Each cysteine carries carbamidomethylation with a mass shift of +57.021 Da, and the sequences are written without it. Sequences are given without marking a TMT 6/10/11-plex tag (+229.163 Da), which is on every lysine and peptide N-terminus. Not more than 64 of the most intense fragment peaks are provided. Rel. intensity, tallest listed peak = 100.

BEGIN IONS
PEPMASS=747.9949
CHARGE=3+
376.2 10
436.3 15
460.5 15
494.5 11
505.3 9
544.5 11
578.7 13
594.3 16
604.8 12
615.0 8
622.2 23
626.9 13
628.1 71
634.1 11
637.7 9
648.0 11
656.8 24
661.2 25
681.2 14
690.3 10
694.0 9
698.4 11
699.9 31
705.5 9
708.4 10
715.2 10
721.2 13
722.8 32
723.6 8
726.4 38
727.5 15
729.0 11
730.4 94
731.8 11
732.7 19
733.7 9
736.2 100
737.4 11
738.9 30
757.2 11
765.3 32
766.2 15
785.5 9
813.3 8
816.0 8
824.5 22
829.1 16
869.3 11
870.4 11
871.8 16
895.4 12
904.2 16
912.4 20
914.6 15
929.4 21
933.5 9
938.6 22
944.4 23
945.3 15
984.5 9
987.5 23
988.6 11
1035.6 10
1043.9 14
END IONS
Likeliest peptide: no peptide assigned

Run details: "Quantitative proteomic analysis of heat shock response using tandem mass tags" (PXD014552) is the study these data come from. Sample organism: Saccharomyces cerevisiae. Experimental condition: run type: fraction series; method: TMT 2-plex, multinotch SPS-MS3, Orbitrap Fusion; fraction: super-fraction 11. Fragment masses are of low resolution, good to about 0.5 m/z.